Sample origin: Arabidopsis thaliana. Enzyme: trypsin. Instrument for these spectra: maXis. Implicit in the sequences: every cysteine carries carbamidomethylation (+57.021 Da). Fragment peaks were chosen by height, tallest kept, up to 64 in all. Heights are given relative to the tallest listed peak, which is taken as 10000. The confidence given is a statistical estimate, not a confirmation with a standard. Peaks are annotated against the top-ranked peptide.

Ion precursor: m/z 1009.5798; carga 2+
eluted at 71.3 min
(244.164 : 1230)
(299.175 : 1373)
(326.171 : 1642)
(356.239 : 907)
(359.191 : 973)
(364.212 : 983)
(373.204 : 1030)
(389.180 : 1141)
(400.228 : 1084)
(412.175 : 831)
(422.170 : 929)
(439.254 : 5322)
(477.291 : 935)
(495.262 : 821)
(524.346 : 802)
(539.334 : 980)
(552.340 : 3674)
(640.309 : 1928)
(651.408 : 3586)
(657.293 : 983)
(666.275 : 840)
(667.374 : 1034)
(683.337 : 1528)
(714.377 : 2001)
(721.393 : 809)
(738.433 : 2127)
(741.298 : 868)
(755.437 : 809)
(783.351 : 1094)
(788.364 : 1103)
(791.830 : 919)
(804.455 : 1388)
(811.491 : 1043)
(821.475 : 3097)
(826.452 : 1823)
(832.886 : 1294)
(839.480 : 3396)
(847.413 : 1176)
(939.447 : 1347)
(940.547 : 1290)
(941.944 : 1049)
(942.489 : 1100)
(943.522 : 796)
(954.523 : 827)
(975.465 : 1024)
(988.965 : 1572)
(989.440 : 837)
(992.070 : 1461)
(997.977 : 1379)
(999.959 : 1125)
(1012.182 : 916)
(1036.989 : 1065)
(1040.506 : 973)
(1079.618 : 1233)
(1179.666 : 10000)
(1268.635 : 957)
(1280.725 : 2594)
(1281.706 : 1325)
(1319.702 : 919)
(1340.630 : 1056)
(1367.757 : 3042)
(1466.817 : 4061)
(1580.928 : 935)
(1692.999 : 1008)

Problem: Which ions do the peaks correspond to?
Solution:
m/z 244.164: y2
m/z 373.204: y3
m/z 714.377: y6
m/z 940.547: y8
m/z 1179.666: y11
m/z 1280.725: y12
m/z 1367.757: y13
m/z 1466.817: y14
m/z 1692.999: y16
m/z 326.171: b3
m/z 439.254: b4
m/z 552.340: b5
m/z 651.408: b6
m/z 738.433: b7
m/z 839.480: b8
m/z 821.475: b8-H2O
m/z 524.346: a5
m/z 811.491: a8

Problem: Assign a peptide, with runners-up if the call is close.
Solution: LPDIIVSTPAALLNNIEPK 99%

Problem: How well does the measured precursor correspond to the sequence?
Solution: The m/z calculates to 1009.5802, so the error is -0.4 ppm.

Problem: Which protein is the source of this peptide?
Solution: DEAD-box ATP-dependent RNA helicase 22 (RH22, Q944S1), residues 209 to 227; it is shared, with other genes numbering 5.